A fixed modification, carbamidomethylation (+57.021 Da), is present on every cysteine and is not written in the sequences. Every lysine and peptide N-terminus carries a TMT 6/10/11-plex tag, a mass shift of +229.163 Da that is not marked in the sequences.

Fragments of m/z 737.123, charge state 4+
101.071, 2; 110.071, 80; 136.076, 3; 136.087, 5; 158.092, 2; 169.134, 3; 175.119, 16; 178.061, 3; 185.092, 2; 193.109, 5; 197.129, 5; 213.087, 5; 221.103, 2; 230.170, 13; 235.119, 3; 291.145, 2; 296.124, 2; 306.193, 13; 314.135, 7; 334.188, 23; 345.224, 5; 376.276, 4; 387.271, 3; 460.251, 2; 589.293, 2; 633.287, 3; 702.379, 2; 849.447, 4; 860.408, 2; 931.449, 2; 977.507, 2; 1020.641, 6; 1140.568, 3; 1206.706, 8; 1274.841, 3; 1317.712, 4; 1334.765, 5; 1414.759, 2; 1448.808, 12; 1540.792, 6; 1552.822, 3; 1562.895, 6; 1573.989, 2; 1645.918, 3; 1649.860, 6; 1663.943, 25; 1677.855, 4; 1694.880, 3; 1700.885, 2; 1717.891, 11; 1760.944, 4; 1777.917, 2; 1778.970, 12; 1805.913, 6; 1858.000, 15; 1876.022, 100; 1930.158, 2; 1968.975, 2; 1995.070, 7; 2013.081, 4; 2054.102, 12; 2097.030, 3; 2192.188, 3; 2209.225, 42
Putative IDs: {"DCQLNAHKDHQYQFLEDAVR": "99%"}
Mods: only the fixed ones; Chemical formula: C122[13C]8H199N35[15N]2O39S; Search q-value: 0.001; Protein: Transcription intermediary factor 1-beta (TRIM28, Q13263); Protein positions: 231-250; Organism: Homo sapiens; Neutral mass: 2944.463 Da; Residues whose order the peaks leave open: D1-Q3, L4-N5, H7-D9, A18-V19
Explained peaks: 110.071 = imm. H | 175.119 = y1 | 230.170 = whole tag | 1540.792 = b9 | 1649.860 = a10 | 1805.913 = b11 | 345.224 = y3 | 1677.855 = b10 | 849.447 = y7 | 1140.568 = y9 | 2097.030 = b13 | 136.076 = imm. Y | 633.287 = b3 | 1968.975 = b12 | 1777.917 = a11 | 702.379 = y6 | 977.507 = y8 | 860.408 = b5 | 101.071 = imm. Q | 460.251 = y4 | 158.092 = y1-NH3 | 931.449 = b6 | 589.293 = y5

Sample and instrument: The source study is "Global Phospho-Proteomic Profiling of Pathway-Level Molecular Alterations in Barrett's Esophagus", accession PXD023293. Species of origin: Homo sapiens. Recorded for this sample: material: esophageal biopsy; multiplexed: Barrett's esophagus, paired adjacent normal and non-Barrett's control biopsies. The peptides result from digestion with trypsin. Spectrometer: Q Exactive HF-X. Where isotope peaks gave a fragment's charge, it was converted to its singly charged m/z.